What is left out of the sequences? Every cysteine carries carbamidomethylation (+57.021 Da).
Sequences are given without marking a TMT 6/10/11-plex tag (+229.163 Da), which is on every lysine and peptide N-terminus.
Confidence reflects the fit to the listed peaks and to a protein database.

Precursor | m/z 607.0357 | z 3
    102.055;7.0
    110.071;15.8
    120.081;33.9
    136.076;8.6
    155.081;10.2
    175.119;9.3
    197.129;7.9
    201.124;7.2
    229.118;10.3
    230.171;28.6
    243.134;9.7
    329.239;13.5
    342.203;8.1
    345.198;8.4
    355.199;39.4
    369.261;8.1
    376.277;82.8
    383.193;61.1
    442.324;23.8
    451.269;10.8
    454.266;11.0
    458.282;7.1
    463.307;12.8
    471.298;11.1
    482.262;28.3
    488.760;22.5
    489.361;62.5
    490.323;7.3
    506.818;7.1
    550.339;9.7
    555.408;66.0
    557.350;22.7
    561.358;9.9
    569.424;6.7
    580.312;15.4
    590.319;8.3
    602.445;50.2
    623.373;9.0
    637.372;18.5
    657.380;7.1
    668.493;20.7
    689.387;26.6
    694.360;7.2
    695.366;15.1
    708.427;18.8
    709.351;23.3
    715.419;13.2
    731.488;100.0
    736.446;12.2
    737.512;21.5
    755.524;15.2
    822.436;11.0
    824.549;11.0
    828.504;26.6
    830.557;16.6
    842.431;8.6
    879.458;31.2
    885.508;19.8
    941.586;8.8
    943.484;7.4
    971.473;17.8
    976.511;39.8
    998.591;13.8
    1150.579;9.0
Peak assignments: 376.277 = y1, 463.307 = y2, 550.339 = y3, 637.372 = y4, 736.446 = y5, 715.419 = b5, 828.504 = b6, 941.586 = b7, 102.055 = immonium E, 230.171 = intact tag
Peptide call: EIVSGLLAAVSSSK
Confidence: 90%
Molecular formula: C75[13C]8H145N17[15N]2O25 | Theoretical neutral mass: 1818.0868 Da | Precursor error: -0.8 ppm | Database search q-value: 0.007 | Species: Felis catus | Order not shown by the fragments: E1-G5
Probable second peptide in the scan: LSCVPVLIFANK (3+, m/z 607.04): 490.323 = y2, 561.358 = y3, 590.319 = b3, 689.387 = b4, 708.427 = y4, 885.508 = b6, 998.591 = b7

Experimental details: Origin (species): Felis catus. Recorded for this sample: material: kidney medulla. enzyme=trypsin. Acquisition instrument: Orbitrap Fusion Lumos.